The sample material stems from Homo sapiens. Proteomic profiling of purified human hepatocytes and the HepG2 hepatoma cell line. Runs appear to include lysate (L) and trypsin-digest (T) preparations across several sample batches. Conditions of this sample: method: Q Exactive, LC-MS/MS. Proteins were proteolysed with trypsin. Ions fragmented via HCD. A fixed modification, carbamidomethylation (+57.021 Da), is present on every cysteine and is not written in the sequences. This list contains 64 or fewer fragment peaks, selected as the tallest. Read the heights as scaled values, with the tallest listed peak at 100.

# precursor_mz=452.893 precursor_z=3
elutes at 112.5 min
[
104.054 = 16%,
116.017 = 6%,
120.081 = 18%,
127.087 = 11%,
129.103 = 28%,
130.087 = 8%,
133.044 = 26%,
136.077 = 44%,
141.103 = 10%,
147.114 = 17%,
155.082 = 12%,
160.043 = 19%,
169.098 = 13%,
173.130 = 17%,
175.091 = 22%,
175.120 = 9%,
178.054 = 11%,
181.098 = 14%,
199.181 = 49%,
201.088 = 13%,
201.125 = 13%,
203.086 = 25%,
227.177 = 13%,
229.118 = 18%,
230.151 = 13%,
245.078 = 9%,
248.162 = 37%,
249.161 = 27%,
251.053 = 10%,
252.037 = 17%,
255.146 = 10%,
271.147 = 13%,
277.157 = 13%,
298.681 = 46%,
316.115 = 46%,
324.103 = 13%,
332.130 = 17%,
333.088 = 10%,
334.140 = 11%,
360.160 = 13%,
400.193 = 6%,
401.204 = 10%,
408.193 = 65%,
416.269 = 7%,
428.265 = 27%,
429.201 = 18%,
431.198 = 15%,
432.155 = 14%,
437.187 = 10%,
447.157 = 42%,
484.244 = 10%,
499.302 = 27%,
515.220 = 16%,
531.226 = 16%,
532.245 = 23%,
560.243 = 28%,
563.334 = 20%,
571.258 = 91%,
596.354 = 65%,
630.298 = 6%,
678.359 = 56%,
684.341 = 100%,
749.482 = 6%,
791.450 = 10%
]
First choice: MAEDLILYCTK (99%)
Formula: C59H97N13O19S2
Matched intensity: 47%
Backbone bonds with an ion: 9 of 10
Protein: Argininosuccinate lyase (ASL, P04424)
Protein positions: 256-266
Measured neutral mass: 1355.657 Da
Residues the ladder does not order: M1-A2
Identified fragments:
[
104.054 = 16% (M immonium),
116.017 = 6% (?),
120.081 = 18% (?),
127.087 = 11% (?),
129.103 = 28% (y1-H2O+),
130.087 = 8% (y1-NH3+),
133.044 = 26% (C(cam) immonium),
136.077 = 44% (Y immonium),
141.103 = 10% (?),
147.114 = 17% (y1+),
155.082 = 12% (?),
160.043 = 19% (?),
169.098 = 13% (?),
173.130 = 17% (?),
175.091 = 22% (a2+),
175.120 = 9% (?),
178.054 = 11% (?),
181.098 = 14% (?),
199.181 = 49% (?),
201.088 = 13% (?),
201.125 = 13% (?),
203.086 = 25% (b2+),
227.177 = 13% (?),
229.118 = 18% (?),
230.151 = 13% (y2-H2O+),
245.078 = 9% (?),
248.162 = 37% (y2+),
249.161 = 27% (?),
251.053 = 10% (?),
252.037 = 17% (?),
255.146 = 10% (?),
271.147 = 13% (?),
277.157 = 13% (?),
298.681 = 46% (?),
316.115 = 46% (internal AED),
324.103 = 13% (?),
332.130 = 17% (b3+),
333.088 = 10% (?),
334.140 = 11% (?),
360.160 = 13% (?),
400.193 = 6% (?),
401.204 = 10% (?),
408.193 = 65% (y3+),
416.269 = 7% (?),
428.265 = 27% (?),
429.201 = 18% (internal AEDL),
431.198 = 15% (?),
432.155 = 14% (?),
437.187 = 10% (internal LYC),
447.157 = 42% (b4+),
484.244 = 10% (?),
499.302 = 27% (?),
515.220 = 16% (?),
531.226 = 16% (?),
532.245 = 23% (a5+),
560.243 = 28% (b5+),
563.334 = 20% (?),
571.258 = 91% (y4+),
596.354 = 65% (?),
630.298 = 6% (?),
678.359 = 56% (?),
684.341 = 100% (y5+),
749.482 = 6% (?),
791.450 = 10% (?)
]